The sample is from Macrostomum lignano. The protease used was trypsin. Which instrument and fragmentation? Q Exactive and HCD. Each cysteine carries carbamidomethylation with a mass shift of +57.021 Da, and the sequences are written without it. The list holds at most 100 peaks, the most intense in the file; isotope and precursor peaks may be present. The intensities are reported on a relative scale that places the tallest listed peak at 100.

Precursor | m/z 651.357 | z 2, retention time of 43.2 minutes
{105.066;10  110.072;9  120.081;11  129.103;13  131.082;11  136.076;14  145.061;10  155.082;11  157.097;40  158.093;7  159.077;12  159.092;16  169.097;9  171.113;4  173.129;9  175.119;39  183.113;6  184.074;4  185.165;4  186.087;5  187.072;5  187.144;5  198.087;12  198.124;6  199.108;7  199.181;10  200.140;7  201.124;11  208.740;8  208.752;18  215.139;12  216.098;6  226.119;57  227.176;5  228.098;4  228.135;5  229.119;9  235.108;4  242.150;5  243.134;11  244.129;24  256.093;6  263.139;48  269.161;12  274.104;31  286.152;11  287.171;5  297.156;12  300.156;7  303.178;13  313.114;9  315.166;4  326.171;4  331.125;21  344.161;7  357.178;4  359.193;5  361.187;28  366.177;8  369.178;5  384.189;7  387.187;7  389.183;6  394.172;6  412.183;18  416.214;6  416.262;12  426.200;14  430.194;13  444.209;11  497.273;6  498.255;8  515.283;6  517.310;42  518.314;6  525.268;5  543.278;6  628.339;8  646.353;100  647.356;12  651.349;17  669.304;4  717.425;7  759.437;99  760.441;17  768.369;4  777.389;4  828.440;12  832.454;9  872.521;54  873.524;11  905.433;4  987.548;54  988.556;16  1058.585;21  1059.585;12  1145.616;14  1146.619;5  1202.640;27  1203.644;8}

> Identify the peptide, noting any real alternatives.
{"VGSADLIETLQR": "99%"}

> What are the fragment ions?
129.103 a2, 131.082 internal SA-28, 145.061 internal GS, 157.097 b2, 158.093 y1-17, 159.077 internal SA, 175.119 y1, 187.072 internal AD, 187.144 internal TL-28, 198.087 internal GSA-18, 199.181 internal LI-28, 201.124 internal DL-28, 215.139 internal TL, 216.098 internal GSA, 226.119 b3-18, 227.176 internal LI, 229.119 internal DL, 242.150 internal LQ, 243.134 internal IE, 244.129 b3, 256.093 internal SAD-18, 274.104 internal SAD, 286.152 y2-17, 287.171 a4, 297.156 b4-18, 300.156 internal ADL, 303.178 y2, 315.166 b4, 331.125 internal GSAD, 387.187 internal SADL, 412.183 b5-18, 416.262 y3, 430.194 b5, 515.283 a6, 517.310 y4, 518.314 y4 M+1, 525.268 b6-18, 543.278 b6, 628.339 y5-18, 646.353 y5, 647.356 y5 M+1, 759.437 y6, 760.441 y6 M+1, 872.521 y7, 873.524 y7 M+1, 987.548 y8, 988.556 y8 M+1, 1058.585 y9, 1059.585 y9 M+1, 1145.616 y10, 1146.619 y10 M+1, 1202.640 y11, 1203.644 y11 M+1

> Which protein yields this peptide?
EGF-like domain-containing protein (A0A1I8HEF0), residues 132 to 143; the same sequence is also encoded elsewhere (other genes: 1).